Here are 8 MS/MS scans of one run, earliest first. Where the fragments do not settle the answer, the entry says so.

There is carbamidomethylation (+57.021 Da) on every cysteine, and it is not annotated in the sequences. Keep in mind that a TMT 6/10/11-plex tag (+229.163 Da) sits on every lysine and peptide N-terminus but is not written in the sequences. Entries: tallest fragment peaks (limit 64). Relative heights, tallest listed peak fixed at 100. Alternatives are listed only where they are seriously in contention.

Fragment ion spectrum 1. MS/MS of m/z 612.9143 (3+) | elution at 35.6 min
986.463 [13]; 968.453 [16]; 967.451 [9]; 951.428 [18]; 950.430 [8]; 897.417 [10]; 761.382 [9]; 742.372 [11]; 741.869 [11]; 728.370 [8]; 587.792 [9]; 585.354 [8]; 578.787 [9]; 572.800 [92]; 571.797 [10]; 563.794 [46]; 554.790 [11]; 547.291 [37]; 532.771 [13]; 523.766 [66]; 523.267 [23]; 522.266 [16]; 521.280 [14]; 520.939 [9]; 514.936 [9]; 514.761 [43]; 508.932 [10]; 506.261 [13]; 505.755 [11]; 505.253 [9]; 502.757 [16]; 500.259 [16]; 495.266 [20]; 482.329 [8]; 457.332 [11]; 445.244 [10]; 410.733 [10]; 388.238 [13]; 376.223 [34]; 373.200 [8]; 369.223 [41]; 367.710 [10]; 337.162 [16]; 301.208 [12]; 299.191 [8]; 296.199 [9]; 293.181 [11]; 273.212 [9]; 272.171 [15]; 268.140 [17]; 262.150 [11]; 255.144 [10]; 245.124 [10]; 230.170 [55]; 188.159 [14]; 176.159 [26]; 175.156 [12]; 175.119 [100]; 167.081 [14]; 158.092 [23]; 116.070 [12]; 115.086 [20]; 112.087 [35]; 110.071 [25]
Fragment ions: 175.119 (y1); 272.171 (y2); 369.223 (y3); 376.223 (b4++); 158.092 (y1-NH3); 255.144 (y2-NH3); 482.329 (b2-NH3); 367.710 (b4-NH3++); 410.733 (b5-H3PO4++); 110.071 (imm(H)); 112.087 (imm(R-NH3)); 230.170 (tag ion)
Interpretation: IRHDS(+79.97)SDT(+79.97)S(+79.97)PPR
Estimated probability: 35%
Other contenders: IRHDS(+79.97)S(+79.97)DTS(+79.97)PPR (30%)
These differ only in where the modification sits.

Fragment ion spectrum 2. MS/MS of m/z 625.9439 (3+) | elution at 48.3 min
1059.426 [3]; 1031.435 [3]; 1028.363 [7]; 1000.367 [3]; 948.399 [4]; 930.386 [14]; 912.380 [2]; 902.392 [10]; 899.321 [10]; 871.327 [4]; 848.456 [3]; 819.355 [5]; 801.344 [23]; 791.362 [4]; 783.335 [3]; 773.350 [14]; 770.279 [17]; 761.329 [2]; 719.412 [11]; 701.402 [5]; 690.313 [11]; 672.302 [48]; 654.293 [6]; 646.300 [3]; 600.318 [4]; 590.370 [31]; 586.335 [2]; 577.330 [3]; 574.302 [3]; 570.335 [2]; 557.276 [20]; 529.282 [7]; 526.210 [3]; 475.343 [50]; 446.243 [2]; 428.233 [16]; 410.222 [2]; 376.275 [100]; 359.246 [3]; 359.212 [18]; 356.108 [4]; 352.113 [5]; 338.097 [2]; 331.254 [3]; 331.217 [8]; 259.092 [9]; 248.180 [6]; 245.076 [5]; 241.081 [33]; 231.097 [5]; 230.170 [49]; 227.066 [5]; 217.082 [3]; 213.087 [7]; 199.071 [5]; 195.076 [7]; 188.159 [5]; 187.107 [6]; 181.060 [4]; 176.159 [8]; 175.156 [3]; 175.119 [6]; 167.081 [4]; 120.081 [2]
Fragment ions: 376.275 (y1); 475.343 (y2); 590.370 (y3); 719.412 (y4); 848.456 (y5); 359.212 (b1); 526.210 (b2); 770.279 (b4); 899.321 (b5); 1028.363 (b6); 359.246 (y1-NH3); 701.402 (y4-H2O); 428.233 (b2-H3PO4); 557.276 (b3-H3PO4); 672.302 (b4-H3PO4); 801.344 (b5-H3PO4); 930.386 (b6-H3PO4); 1059.426 (b7-H3PO4); 331.217 (a1); 871.327 (a5); 1000.367 (a6); 217.082 (ED-CO internal); 227.066 (ED-H2O internal); 231.097 (EE-CO internal); 241.081 (EE-H2O internal); 245.076 (ED internal); 259.092 (EE internal); 230.170 (tag ion)
Interpretation: ES(+79.97)EDEEEEDVK
Estimated probability: 99%

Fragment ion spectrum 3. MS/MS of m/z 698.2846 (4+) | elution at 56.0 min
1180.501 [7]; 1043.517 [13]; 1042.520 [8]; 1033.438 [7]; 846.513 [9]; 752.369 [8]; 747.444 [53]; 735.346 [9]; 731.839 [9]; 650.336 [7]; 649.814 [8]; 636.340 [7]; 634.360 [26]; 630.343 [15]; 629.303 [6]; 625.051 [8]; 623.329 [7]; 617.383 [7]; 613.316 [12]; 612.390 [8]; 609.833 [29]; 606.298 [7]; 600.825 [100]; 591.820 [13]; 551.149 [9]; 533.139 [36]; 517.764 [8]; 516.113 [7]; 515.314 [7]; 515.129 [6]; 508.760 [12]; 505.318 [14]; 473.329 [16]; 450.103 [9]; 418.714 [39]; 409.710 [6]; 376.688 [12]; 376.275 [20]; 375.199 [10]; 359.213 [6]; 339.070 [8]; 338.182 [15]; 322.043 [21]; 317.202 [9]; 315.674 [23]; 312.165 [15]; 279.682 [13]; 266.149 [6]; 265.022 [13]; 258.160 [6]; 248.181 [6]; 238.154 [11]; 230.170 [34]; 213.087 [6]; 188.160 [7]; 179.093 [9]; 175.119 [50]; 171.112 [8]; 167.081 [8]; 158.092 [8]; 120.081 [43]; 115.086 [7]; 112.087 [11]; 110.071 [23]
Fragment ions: 175.119 (y1); 338.182 (y2); 623.329 (y4); 312.165 (y4++); 752.369 (y5); 376.688 (y5++); 359.213 (b1); 515.314 (b2); 258.160 (b2++); 630.343 (b3); 315.674 (b3++); 158.092 (y1-NH3); 606.298 (y4-NH3); 735.346 (y5-NH3); 613.316 (b3-NH3); 375.199 (b4-H2O++); 418.714 (b5-H3PO4++); 517.764 (b7-H3PO4++); 110.071 (imm(H)); 112.087 (imm(R-NH3)); 120.081 (imm(F)); 230.170 (tag ion)
Interpretation: ERDHS(+79.97)PTPS(+79.97)VFNS(+79.97)DEERYR
Estimated probability: 50%
Other contenders: ERDHS(+79.97)PT(+79.97)PS(+79.97)VFNSDEERYR (20%); ERDHS(+79.97)PT(+79.97)PSVFNS(+79.97)DEERYR (15%)
These differ only in where the modification sits.

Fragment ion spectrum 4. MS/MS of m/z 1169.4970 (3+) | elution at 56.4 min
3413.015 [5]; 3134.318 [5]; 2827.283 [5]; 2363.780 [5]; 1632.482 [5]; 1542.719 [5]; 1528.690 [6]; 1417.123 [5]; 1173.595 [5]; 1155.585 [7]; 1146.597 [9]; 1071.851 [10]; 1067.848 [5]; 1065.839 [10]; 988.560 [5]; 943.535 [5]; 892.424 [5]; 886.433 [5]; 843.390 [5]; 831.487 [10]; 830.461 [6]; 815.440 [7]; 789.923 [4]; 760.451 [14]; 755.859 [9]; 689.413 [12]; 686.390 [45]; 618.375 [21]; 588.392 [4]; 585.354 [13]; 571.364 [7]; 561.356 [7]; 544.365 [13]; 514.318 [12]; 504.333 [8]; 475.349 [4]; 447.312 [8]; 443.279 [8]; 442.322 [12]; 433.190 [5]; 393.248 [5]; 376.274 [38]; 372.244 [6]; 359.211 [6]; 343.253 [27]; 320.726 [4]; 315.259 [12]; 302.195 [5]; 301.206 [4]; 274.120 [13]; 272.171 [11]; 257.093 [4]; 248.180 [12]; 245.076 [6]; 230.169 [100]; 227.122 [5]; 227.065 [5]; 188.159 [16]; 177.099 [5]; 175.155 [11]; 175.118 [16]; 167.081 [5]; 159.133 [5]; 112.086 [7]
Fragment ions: 376.274 (y1); 447.312 (y2); 504.333 (y3); 561.356 (y4); 618.375 (y5); 689.413 (y6); 760.451 (y7); 831.487 (y8); 1146.597 (y11); 343.253 (b1); 442.322 (b2); 571.364 (b3); 686.390 (b4); 815.440 (b5); 1173.595 (b8); 1155.585 (b8-H2O); 315.259 (a1); 112.086 (imm(R-NH3)); 230.169 (tag ion)
Interpretation: LVEDERSDREET(+79.97)ES(+79.97)S(+79.97)EGEEAAAGGGAK
Estimated probability: 75%

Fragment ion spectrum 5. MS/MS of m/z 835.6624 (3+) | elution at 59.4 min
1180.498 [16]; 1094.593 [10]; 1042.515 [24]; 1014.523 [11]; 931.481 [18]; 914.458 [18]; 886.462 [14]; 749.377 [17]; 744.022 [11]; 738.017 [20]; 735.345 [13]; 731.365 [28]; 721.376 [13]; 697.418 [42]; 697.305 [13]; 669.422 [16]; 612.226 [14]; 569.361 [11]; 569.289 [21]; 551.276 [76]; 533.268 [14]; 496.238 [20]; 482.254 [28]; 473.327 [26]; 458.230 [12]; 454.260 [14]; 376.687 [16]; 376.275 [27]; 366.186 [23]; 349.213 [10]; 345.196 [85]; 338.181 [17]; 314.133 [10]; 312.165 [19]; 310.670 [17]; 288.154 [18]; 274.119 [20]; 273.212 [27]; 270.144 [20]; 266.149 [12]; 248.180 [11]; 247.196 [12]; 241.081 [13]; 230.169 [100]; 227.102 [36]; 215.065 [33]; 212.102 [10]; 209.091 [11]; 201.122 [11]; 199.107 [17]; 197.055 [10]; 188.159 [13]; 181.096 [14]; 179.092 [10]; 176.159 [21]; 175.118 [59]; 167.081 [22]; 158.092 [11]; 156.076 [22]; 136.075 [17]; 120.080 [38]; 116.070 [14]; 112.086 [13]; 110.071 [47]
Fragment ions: 175.118 (y1); 338.181 (y2); 312.165 (y4++); 376.687 (y5++); 345.196 (b1); 482.254 (b2); 569.289 (b3); 158.092 (y1-NH3); 735.345 (y5-NH3); 551.276 (b3-H2O); 749.377 (b5-H3PO4); 454.260 (a2); 110.071 (imm(H)); 112.086 (imm(R-NH3)); 120.080 (imm(F)); 136.075 (imm(Y)); 230.169 (tag ion)
Interpretation: DHSPT(+79.97)PS(+79.97)VFNS(+79.97)DEERYR
Estimated probability: 65%
Other contenders: DHS(+79.97)PTPS(+79.97)VFNS(+79.97)DEERYR (15%)
These differ only in where the modification sits.

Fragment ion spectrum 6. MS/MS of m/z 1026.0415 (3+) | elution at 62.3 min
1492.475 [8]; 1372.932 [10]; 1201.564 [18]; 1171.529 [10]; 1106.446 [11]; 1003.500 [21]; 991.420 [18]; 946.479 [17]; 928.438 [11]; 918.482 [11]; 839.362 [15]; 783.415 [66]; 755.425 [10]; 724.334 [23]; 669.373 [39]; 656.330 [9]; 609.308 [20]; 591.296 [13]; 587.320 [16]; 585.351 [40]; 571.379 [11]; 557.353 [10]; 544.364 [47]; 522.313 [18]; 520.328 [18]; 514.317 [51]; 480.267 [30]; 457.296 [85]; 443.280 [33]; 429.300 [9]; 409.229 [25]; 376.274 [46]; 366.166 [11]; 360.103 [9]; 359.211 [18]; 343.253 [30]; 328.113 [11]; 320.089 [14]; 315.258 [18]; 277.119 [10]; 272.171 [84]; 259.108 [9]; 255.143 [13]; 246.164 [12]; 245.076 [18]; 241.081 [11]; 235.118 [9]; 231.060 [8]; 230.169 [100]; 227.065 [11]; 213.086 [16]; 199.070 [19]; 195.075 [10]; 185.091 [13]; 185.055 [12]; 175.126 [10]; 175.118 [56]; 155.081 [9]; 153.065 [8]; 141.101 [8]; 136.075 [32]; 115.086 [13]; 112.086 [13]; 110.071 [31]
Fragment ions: 175.118 (y1); 272.171 (y2); 409.229 (y3); 480.267 (y4); 609.308 (y5); 724.334 (y6); 839.362 (y7); 343.253 (b1); 457.296 (b2); 669.373 (b4); 783.415 (b5); 946.479 (b6); 1003.500 (b7); 255.143 (y2-NH3); 591.296 (y5-H2O); 1201.564 (b9-CH4SO); 315.258 (a1); 429.300 (a2); 755.425 (a5); 918.482 (a6); 185.091 (PD-CO internal); 213.086 (PD internal); 227.065 (DE-H2O internal); 231.060 (DD internal); 235.118 (HP internal); 245.076 (DE internal); 320.089 (GM(+15.99)D internal); 360.103 (DDE internal); 110.071 (imm(H)); 112.086 (imm(R-NH3)); 136.075 (imm(Y)); 230.169 (tag ion)
Interpretation: INPDNYGM(+15.99)DLNS(+79.97)DDS(+79.97)T(+79.97)DDEAHPR
Estimated probability: 85%

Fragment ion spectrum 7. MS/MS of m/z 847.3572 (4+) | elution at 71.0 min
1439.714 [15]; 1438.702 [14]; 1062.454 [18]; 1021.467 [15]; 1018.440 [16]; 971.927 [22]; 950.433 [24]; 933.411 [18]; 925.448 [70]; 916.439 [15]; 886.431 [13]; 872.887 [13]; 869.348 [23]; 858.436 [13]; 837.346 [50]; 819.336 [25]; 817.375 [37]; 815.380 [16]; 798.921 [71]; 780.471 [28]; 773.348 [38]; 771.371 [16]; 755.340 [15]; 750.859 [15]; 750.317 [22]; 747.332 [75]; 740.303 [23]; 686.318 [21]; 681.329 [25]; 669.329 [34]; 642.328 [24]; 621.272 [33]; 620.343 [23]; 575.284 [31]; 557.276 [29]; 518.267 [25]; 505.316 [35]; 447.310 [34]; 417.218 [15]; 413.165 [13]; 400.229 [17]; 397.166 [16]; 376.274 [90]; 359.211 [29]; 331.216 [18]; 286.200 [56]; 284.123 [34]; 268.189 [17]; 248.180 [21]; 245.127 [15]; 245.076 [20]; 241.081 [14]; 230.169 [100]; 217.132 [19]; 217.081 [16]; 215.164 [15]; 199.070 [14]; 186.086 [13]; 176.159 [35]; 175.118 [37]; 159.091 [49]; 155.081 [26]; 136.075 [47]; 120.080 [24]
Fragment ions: 376.274 (y1); 447.310 (y2); 359.211 (b1); 621.272 (b3); 750.317 (b4); 837.346 (b5); 950.433 (b6); 1021.467 (b7); 557.276 (b3-CH4SO); 686.318 (b4-CH4SO); 773.348 (b5-CH4SO); 819.336 (b5-H2O); 886.431 (b6-CH4SO); 331.216 (a1); 136.075 (imm(Y)); 230.169 (tag ion)
Interpretation: EM(+15.99)DESLANLS(+79.97)EDEYY(+79.97)SEEERNAK with an M+1 precursor
Estimated probability: 20%
Other contenders: EM(+15.99)DESLANLSEDEY(+79.97)Y(+79.97)SEEERNAK with an M+1 precursor (15%); EM(+15.99)DESLANLS(+79.97)EDEY(+79.97)YSEEERNAK with an M+1 precursor (15%); EM(+15.99)DESLANLSEDEYY(+79.97)S(+79.97)EEERNAK with an M+1 precursor (10%)
These differ only in where the modification sits.

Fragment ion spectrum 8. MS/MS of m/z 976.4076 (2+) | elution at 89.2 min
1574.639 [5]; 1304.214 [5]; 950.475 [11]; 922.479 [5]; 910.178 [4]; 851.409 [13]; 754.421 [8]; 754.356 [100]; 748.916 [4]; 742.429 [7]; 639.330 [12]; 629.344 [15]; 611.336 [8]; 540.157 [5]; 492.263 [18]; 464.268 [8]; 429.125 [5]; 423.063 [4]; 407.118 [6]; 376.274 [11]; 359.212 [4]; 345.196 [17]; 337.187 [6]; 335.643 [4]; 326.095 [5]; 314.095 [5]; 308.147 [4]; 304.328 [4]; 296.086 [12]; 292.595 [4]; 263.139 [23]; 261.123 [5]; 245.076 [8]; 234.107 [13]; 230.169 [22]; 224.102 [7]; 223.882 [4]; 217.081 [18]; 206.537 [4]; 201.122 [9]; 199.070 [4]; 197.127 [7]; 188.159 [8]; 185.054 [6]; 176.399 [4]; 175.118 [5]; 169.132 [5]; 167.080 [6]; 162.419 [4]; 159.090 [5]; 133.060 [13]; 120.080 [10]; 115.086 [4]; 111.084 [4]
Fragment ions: 133.060 (y1); 234.107 (y2); 345.196 (b1); 492.263 (b2); 639.330 (b3); 754.356 (b4); 851.409 (b5); 950.475 (b6); 217.081 (y2-NH3); 464.268 (a2); 611.336 (a3); 922.479 (a6); 169.132 (PV-CO internal); 197.127 (PV internal); 245.076 (DE internal); 120.080 (imm(F)); 230.169 (tag ion)
Interpretation: DFFDPVES(+79.97)DEDITN
Estimated probability: 99%

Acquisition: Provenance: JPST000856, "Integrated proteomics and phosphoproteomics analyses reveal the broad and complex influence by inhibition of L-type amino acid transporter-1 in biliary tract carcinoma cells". The biological source of the sample is Homo sapiens. Peptides were produced with trypsin as the protease. The mass spectrometer used for acquisition was Q Exactive.